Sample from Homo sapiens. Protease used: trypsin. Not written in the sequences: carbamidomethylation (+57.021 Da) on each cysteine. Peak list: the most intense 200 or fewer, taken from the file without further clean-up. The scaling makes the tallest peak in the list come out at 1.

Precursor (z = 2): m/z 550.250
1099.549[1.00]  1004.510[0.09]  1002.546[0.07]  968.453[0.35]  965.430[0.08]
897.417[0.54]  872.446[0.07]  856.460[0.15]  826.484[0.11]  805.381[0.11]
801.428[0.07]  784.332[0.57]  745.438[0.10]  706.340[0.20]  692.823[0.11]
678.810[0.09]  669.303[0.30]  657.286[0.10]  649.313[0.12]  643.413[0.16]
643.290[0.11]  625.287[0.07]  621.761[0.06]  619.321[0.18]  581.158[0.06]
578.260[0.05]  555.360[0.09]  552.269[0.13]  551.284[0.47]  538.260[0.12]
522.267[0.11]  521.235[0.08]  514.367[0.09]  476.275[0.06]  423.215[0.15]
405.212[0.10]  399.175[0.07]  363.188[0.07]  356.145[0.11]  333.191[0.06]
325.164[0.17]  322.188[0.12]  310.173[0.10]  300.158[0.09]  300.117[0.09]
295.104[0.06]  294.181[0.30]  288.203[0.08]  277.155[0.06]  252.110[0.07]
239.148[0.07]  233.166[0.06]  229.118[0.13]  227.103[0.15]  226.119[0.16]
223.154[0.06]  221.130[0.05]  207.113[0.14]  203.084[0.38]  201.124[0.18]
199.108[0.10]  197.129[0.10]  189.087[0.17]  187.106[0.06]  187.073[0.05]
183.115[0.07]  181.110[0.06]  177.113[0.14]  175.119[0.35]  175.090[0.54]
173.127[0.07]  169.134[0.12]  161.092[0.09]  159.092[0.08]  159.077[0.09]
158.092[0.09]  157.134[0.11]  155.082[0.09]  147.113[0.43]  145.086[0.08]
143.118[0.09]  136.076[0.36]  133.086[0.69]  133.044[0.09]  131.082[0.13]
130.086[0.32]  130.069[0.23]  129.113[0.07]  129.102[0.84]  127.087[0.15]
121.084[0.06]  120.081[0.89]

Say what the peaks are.
129.102 is y1-18; 130.086 is y1-17; 136.076 is Y immonium; 147.113 is y1; 175.090 is a2; 203.084 is b2; 300.158 is int ALN(+0.98); 310.173 is y2; 521.235 is y4-17; 538.260 is y4; 669.303 is y5; 784.332 is y6; 897.417 is y7; 968.453 is y8

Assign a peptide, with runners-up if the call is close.
MALN(+0.98)MNNYK, probability 99%

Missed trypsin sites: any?
Zero missed sites.